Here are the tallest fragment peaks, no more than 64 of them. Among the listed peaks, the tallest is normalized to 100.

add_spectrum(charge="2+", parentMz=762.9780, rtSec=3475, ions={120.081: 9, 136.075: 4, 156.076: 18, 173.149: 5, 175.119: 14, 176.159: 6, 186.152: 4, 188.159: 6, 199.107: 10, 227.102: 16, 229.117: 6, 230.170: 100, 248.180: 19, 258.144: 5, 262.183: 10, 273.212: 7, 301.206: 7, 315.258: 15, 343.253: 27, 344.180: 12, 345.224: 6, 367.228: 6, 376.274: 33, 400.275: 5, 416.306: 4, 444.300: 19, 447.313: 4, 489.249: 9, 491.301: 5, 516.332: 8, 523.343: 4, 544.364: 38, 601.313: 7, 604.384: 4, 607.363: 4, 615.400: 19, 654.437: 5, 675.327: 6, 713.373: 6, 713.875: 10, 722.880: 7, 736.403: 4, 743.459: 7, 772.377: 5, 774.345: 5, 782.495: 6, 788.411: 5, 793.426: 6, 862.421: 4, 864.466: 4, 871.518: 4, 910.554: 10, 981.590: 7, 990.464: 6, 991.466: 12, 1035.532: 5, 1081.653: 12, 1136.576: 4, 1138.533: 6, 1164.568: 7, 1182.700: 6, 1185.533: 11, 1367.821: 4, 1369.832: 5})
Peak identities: 376.274 y1, 447.313 y2, 544.364 y3, 615.400 y4, 743.459 y5, 871.518 y6, 1081.653 y8, 1182.700 y9, 343.253 b1, 444.300 b2, 654.437 b4, 782.495 b5, 910.554 b6, 981.590 b7, 523.343 b3-H2O, 315.258 a1, 416.306 a2, 230.170 whole tag
Peptide candidates:
1) (tmt)-ITPLQQAPAK(tmt), firm, 99%
PTMs: a TMT 6/10/11-plex tag on the N-terminus and a TMT 6/10/11-plex tag on K10 | Error: -1.7 ppm | Share of listed intensity explained: 49% | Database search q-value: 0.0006 | Precursor neutral mass: 1523.941 Da | Stretches of unproven order: P3-L4

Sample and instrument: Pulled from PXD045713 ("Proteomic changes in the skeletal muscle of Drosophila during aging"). organism=Drosophila melanogaster. The sample: run type: fraction series; strain: w1118; material: thorax (skeletal muscle), male; mixed conditions: age 1 week and 8 weeks; fraction: 4. Protease for the digest: trypsin. These are HCD spectra acquired on Orbitrap Fusion.